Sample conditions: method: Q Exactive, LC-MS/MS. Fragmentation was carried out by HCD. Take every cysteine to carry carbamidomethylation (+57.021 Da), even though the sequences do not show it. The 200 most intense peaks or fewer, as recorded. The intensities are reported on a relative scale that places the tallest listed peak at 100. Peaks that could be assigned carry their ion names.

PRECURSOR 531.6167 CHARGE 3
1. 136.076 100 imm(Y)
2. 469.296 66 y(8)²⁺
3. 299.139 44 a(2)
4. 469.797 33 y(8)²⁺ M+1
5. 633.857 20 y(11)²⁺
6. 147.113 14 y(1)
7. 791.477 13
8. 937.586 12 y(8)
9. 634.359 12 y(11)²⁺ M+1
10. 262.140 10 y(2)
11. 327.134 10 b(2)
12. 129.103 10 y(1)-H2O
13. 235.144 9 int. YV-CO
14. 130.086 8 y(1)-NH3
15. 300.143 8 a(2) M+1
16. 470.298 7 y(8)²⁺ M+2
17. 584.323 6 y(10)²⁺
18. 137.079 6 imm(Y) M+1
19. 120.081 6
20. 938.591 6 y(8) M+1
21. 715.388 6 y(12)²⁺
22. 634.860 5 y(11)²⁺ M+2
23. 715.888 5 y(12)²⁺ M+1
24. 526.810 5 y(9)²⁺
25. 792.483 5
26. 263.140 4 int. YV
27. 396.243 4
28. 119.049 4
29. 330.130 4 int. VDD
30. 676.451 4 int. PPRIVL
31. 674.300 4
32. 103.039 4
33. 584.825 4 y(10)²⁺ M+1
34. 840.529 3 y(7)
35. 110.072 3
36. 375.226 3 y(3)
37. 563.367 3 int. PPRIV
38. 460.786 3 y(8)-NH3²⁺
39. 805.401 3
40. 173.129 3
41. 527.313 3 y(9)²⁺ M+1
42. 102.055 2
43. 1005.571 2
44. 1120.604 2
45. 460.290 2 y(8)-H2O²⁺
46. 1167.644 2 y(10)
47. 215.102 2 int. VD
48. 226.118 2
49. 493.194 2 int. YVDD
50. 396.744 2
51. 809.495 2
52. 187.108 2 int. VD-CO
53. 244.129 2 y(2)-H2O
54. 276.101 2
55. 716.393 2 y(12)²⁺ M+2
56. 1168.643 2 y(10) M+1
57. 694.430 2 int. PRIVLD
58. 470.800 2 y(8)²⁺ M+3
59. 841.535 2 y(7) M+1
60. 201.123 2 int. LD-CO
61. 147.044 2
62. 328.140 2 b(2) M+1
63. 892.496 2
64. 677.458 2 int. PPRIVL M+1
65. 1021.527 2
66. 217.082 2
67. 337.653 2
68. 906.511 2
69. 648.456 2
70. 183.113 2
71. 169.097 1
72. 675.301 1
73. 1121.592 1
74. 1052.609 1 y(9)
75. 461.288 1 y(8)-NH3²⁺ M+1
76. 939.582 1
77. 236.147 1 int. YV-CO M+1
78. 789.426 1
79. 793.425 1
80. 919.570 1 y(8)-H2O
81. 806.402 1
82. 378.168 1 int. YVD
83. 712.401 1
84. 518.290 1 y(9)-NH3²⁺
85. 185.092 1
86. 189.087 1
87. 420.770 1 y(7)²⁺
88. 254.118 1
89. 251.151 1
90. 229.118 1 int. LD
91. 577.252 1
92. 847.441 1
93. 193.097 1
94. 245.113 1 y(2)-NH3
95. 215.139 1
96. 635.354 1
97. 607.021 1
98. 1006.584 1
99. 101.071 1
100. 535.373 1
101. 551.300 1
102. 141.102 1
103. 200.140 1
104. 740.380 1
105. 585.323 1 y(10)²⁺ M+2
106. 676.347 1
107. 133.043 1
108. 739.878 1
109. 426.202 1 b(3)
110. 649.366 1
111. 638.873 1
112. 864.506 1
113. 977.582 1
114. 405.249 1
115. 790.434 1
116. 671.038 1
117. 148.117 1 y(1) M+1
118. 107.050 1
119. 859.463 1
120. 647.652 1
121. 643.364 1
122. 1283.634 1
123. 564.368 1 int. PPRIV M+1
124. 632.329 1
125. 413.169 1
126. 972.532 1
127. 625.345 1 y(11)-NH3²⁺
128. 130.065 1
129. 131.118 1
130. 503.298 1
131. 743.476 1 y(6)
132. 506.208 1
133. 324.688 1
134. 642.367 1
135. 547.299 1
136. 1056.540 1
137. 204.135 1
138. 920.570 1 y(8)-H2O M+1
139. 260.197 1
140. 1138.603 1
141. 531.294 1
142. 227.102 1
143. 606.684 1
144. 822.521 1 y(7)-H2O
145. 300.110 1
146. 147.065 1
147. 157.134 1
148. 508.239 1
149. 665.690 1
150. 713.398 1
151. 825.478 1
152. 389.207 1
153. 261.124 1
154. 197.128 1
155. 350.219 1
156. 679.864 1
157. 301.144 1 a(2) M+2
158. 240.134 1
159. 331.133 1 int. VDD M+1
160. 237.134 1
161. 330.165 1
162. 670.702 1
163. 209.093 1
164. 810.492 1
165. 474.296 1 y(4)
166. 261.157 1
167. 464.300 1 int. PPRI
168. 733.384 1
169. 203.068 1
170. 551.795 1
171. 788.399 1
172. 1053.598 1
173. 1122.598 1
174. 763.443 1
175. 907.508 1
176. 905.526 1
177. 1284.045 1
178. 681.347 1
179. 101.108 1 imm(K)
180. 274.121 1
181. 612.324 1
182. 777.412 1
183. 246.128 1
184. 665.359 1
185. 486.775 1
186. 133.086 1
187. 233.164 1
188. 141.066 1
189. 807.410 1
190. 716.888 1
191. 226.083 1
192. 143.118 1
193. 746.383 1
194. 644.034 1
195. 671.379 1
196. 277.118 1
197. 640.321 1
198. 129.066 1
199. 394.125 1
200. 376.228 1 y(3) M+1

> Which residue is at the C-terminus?
Lysine (K)

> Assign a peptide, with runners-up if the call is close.
YYVDDPPRIVLDK
ID confidence: very high, 99%
Also possible: none close

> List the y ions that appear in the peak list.
y1, y2, y3, y4, y6, y7, y8, y9, y10, y11 and y12.

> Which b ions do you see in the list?
b2 and b3.

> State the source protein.
GTP cyclohydrolase 1 feedback regulatory protein (GCHFR, P30047), residues 47 to 59.